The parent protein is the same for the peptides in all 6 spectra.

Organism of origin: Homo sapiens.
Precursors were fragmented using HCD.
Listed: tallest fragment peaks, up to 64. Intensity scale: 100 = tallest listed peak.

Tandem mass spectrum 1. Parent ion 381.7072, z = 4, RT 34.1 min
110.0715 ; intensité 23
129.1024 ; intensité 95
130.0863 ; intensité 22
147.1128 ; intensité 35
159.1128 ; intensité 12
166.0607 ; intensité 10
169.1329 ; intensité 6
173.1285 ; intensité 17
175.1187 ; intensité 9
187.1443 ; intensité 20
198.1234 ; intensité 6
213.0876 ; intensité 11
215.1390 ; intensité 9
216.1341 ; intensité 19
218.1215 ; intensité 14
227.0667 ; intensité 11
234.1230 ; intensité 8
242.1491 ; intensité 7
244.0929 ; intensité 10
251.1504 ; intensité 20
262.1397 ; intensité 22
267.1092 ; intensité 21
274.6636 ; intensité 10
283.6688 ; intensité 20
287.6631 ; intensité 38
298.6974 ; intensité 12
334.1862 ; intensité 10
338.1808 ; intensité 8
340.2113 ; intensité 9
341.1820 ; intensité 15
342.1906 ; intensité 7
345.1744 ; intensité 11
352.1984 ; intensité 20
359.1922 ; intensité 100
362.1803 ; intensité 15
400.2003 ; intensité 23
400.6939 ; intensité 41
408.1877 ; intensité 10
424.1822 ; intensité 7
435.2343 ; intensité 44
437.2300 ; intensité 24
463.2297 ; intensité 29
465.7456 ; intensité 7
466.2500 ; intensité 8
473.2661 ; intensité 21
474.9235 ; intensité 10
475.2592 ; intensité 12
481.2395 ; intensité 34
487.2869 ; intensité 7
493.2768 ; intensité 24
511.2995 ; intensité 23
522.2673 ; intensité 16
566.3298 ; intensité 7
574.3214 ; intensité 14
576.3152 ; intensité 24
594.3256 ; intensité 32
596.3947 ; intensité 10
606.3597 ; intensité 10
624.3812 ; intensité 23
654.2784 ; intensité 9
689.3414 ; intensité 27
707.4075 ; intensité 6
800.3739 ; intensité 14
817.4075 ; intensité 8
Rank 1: TIHELLQDSKPDK
Match probability: 0.99
Assigned peaks:
imm. H 110.07
y1-H2O 129.10
y1-NH3 130.09
y1 147.11
a2 187.14
int. SK-H2O 198.12
int. PD 213.09
b2 215.14
int. SK 216.13
int. LQ 242.15
int. QD 244.09
int. IH 251.15
y2 262.14
int. HE 267.11
y5++ 287.66
b3-H2O 334.19
y3-H2O 341.18
y6++ 345.17
b3 352.20
y3 359.19
y7-H2O++ 400.20
y7-NH3++ 400.69
y11+++ 437.23
b4-H2O 463.23
y8++ 465.75
y8++ 13C 466.25
y12+++ 474.92
y12+++ 13C 475.26
b4 481.24
y4 487.29
int. IHEL 493.28
a5 566.33
y5 574.32
b5-H2O 576.32
b5 594.33
y6 689.34
b6 707.41
y7-NH3 800.37
y7 817.41

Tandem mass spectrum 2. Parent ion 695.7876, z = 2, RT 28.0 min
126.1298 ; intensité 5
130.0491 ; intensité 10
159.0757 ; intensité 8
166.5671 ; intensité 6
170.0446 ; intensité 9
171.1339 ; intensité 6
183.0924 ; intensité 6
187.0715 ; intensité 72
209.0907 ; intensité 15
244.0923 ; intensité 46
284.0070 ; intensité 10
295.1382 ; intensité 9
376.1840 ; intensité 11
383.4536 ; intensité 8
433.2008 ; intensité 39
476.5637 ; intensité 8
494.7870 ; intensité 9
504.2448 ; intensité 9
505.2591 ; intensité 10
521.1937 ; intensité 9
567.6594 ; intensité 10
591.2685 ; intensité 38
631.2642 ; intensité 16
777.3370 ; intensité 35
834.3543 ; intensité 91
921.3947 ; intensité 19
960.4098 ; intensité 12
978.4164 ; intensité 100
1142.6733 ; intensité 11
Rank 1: EPGEGSGGESAGGGDK
Match probability: 0.99
Assigned peaks:
int. SA 159.08
int. GE 187.07
b2-H2O 209.09
int. GEG 244.09
y4 376.18
y5 433.20
y6 504.24
y7 591.27
y15++ 631.26
y9 777.34
y10 834.35
y11 921.39
y12-H2O 960.41
y12 978.42

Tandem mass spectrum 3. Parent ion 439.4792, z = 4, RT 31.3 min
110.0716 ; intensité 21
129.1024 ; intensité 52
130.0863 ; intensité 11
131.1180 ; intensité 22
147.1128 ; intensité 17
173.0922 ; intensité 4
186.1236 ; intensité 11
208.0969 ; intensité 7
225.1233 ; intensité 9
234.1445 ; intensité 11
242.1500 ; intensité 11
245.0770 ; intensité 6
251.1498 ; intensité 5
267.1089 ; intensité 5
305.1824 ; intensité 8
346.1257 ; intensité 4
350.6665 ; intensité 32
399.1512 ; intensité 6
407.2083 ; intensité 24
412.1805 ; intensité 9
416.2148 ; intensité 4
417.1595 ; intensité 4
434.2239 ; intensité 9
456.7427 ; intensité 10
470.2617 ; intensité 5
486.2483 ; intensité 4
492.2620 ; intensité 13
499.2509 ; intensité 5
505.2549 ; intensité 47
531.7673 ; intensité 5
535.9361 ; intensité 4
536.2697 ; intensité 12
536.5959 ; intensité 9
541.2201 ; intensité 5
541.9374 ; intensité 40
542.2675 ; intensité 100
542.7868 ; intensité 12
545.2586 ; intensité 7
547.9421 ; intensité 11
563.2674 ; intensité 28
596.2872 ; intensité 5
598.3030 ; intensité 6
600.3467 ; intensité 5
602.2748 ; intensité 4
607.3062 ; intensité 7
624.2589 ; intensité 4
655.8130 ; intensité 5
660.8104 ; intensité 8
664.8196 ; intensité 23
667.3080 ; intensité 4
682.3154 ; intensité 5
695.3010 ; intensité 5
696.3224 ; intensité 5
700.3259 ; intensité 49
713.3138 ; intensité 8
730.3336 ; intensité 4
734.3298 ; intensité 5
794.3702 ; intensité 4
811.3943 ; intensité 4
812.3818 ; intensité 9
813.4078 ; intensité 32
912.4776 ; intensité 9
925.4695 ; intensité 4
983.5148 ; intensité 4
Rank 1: LQGKDETAVLHEEASK
Match probability: 0.99
Assigned peaks:
imm. H 110.07
y1-H2O 129.10
y1-NH3 130.09
y1 147.11
int. TA 173.09
int. GK 186.12
b2-NH3 225.12
y2 234.14
b2 242.15
int. DE 245.08
int. LH 251.15
int. HE 267.11
y3 305.18
int. DET 346.13
y6++ 350.67
y7++ 407.21
y4-H2O 416.21
int. DETA 417.16
y4 434.22
y8++ 456.74
y13+++ 486.25
y9++ 492.26
y14+++ 505.25
y10++ 542.79
y5-H2O 545.26
y15+++ 547.94
y5 563.27
y11-H2O++ 598.30
y11++ 607.31
y12-H2O++ 655.81
y12++ 664.82
y6-H2O 682.32
y6 700.33
y7 813.41
y8 912.48
b9-NH3 925.47
y9 983.51

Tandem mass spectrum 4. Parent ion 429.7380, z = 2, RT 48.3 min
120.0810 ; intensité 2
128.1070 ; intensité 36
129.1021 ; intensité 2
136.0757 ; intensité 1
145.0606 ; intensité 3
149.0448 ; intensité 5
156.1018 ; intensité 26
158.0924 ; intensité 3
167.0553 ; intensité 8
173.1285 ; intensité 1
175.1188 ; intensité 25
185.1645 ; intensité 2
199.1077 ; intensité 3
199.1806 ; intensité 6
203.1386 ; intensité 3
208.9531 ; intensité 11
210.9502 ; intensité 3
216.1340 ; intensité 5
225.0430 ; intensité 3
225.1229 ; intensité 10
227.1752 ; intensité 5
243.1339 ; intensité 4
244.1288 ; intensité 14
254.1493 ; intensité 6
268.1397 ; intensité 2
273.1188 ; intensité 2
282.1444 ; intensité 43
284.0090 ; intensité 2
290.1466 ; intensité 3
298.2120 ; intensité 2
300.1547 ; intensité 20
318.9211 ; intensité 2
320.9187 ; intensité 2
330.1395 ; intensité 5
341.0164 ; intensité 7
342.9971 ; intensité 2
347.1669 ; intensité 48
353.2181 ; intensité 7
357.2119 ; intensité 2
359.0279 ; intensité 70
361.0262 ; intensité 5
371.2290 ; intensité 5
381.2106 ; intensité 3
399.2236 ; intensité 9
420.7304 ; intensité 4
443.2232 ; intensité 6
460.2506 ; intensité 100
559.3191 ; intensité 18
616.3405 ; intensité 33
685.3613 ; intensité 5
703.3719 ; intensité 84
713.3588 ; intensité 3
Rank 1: (+42.01)-LSGVLGDR
Match probability: 0.99
Assigned peaks:
a1 128.11
int. SG 145.06
b1 156.10
y1-NH3 158.09
y1 175.12
b2-H2O 225.12
b2 243.13
int. SGV 244.13
y2-NH3 273.12
b3-H2O 282.14
y2 290.15
b3 300.15
y3-NH3 330.14
y3 347.17
int. SGVL 357.21
a4 371.23
b4-H2O 381.21
b4 399.22
precursor-H2O++ 420.73
y4-NH3 443.22
y4 460.25
y5 559.32
y6 616.34
y7-H2O 685.36
y7 703.37

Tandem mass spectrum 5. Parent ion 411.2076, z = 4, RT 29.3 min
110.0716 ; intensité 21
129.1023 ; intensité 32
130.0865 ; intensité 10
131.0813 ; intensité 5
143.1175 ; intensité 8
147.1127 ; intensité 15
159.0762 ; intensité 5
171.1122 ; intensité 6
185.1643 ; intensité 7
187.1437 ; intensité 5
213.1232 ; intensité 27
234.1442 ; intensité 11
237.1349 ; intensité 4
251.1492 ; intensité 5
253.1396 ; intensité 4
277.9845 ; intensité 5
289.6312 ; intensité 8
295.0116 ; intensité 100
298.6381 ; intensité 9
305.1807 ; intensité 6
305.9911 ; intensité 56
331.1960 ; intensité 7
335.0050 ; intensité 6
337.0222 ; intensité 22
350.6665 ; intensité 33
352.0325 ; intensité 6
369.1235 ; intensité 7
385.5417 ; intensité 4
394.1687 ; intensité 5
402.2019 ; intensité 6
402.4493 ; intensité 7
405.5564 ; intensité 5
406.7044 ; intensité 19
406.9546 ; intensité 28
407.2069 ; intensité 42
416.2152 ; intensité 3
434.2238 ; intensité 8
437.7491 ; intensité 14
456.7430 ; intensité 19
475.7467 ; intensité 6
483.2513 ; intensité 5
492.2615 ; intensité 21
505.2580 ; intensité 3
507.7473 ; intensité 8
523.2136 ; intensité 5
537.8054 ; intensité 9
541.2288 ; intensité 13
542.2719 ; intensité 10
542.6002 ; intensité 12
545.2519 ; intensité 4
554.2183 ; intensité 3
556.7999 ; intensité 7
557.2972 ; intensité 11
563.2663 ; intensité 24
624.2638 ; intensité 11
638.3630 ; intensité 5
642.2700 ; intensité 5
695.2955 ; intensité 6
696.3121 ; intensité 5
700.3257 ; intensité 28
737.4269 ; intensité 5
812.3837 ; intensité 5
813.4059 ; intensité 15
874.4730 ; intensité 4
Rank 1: QGKDETAVLHEEASK
Match probability: 0.99
Assigned peaks:
imm. H 110.07
y1-H2O 129.10
y1-NH3 130.09
int. AS-CO 131.08
int. AV-CO 143.12
y1 147.11
int. AS 159.08
int. AV 171.11
y2 234.14
int. LH 251.15
y3 305.18
y6++ 350.67
precursor-H2O++++ 406.70
precursor-NH3++++ 406.95
y7++ 407.21
y4-H2O 416.22
y4 434.22
y8++ 456.74
y9-H2O++ 483.25
y9++ 492.26
y14+++ 505.26
b5-NH3 541.23
y5-H2O 545.25
y5 563.27
b6-NH3 642.27
y6 700.33
b8-NH3 812.38
y7 813.41

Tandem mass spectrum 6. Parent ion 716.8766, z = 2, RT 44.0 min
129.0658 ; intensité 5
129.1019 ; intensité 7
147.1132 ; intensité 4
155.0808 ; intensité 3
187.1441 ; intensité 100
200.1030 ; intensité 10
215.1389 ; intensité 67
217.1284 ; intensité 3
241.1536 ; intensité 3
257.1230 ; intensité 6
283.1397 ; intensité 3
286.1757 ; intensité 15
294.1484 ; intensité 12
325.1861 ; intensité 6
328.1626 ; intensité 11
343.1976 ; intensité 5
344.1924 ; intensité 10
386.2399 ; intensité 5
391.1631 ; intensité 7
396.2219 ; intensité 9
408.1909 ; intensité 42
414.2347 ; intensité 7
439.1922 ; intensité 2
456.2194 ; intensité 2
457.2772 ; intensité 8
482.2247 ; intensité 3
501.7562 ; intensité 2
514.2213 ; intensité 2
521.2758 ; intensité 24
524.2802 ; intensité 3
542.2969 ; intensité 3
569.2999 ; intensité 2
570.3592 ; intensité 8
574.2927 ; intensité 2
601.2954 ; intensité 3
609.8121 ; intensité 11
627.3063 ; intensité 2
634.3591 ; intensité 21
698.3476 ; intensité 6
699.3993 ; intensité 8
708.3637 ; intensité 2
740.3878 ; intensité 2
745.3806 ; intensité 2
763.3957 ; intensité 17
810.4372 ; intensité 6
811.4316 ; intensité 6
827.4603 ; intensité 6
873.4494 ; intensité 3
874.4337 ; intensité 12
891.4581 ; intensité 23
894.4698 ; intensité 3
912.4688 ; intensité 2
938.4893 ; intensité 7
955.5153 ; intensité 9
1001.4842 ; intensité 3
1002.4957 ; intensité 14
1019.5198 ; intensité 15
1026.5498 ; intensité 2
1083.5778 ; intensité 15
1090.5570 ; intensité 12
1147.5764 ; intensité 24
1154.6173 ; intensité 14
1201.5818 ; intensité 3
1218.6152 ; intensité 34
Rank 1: TLAGAQQELLNM(+15.99)K
Match probability: 0.99
Assigned peaks:
int. AG 129.07
y1-H2O 129.10
y1 147.11
a2 187.14
int. AQ 200.10
b2 215.14
int. QQ 257.12
b3 286.18
y2 294.15
b4-H2O 325.19
int. AQQ 328.16
b4 343.20
y3-CH4SO 344.19
a5 386.24
y3-NH3 391.16
b5-H2O 396.22
y3 408.19
b5 414.23
y4-CH4SO 457.28
y4 521.28
b6-H2O 524.28
b6 542.30
y5-CH4SO 570.36
y10++ 574.29
y11-NH3++ 601.30
y11++ 609.81
y5 634.36
y6-CH4SO 699.40
precursor-NH3++ 708.36
y6 763.40
y7-CH4SO 827.46
y7-H2O 873.45
y7-NH3 874.43
y7 891.46
b9-H2O 894.47
y8-CH4SO 955.52
y8-NH3 1002.50
y8 1019.52
y10-CH4SO 1083.58
y9 1090.56
y10 1147.58
y11-CH4SO 1154.62
y11-NH3 1201.58
y11 1218.62

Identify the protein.
Coiled-coil domain-containing protein 107 (CCDC107, Q8WV48).

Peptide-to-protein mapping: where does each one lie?
LSGVLGDR (19-26), LQGKDETAVLHEEASK (85-100), QGKDETAVLHEEASK (86-100), TLAGAQQELLNMK (140-152), TIHELLQDSKPDK (155-167), EPGEGSGGESAGGGDK (173-188).

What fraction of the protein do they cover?
23% (66 of 283 residues).